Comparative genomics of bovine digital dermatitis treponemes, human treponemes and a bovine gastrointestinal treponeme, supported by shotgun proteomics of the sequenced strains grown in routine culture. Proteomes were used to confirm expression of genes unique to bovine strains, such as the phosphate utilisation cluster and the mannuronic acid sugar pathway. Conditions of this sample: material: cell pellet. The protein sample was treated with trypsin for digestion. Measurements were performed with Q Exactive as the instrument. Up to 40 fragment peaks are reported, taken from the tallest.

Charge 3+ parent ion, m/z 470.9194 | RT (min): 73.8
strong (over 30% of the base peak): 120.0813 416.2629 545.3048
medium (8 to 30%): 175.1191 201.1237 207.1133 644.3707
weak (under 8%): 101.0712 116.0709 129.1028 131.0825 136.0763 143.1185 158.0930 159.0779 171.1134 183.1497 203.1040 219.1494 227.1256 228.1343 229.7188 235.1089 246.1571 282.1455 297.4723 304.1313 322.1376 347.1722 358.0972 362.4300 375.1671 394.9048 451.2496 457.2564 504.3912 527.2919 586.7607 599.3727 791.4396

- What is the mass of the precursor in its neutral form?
  With 1.00728 as the proton mass, (m/z − 1.00728) × 3 = 1409.736 Da.

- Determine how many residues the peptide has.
  Residue count: 13.

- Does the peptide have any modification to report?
  The answer is no.

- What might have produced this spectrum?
  ASSFVQFVEGLAR (confident)

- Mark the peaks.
  101.0712 -> Q immonium, 120.0813 -> F immonium, 131.0825 -> a(2), 143.1185 -> int. GL-CO, 158.0930 -> y(1)-NH3, 159.0779 -> b(2), 171.1134 -> int. GL, 175.1191 -> y(1), 207.1133 -> int. SF-CO, 228.1343 -> int. VQ, 235.1089 -> int. SF, 246.1571 -> y(2), 304.1313 -> int. SSF-H2O, 322.1376 -> int. SSF, 375.1671 -> b(4)-H2O, 416.2629 -> y(4), 451.2496 -> y(8)-H2O^2, 527.2919 -> y(5)-H2O, 545.3048 -> y(5), 644.3707 -> y(6), 791.4396 -> y(7)